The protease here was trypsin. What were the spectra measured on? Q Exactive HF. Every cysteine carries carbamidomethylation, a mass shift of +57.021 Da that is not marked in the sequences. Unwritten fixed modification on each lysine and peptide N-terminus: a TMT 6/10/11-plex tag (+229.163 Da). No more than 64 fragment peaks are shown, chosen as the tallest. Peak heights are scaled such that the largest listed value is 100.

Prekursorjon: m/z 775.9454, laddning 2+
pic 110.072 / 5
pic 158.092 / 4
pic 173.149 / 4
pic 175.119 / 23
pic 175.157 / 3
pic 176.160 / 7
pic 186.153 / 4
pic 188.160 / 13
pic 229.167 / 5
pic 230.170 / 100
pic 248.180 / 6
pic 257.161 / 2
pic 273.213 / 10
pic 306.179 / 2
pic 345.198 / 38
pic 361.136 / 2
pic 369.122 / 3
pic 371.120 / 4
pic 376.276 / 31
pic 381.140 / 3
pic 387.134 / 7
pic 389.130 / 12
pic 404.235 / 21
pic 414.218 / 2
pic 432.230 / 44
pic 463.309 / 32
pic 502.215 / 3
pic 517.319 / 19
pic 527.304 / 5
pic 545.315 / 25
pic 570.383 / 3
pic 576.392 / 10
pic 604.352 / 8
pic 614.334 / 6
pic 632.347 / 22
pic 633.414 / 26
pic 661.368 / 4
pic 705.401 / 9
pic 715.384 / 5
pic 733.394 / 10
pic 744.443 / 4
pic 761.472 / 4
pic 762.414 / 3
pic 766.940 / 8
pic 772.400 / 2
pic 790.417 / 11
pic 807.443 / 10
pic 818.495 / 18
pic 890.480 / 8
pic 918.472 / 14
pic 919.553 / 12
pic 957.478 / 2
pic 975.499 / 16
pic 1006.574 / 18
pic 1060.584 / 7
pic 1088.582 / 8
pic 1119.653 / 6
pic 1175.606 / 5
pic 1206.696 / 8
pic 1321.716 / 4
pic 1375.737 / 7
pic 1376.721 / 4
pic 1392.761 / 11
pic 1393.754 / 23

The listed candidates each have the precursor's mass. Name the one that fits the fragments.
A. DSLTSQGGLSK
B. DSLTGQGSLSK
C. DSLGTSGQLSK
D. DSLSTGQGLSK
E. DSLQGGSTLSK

D fits best. The counts of b and y ions that match are 16 for A, 12 for B, 14 for C, 19 for D and 12 for E.

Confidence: 0.99
Peak labels:
230.170 cleaved tag
345.198 b1
376.276 y1
404.235 a2
414.218 b2-H2O
432.230 b2
463.309 y2
517.319 a3
527.304 b3-H2O
545.315 b3
576.392 y3
604.352 a4
614.334 b4-H2O
632.347 b4
633.414 y4
705.401 a5
715.384 b5-H2O
733.394 b5
744.443 y5-NH3
761.472 y5
766.940 precursor-H2O++
772.400 b6-H2O
790.417 b6
818.495 y6
890.480 a7
918.472 b7
957.478 b8-H2O
975.499 b8
1006.574 y8
1060.584 a9
1088.582 b9
1119.653 y9
1175.606 b10
1206.696 y10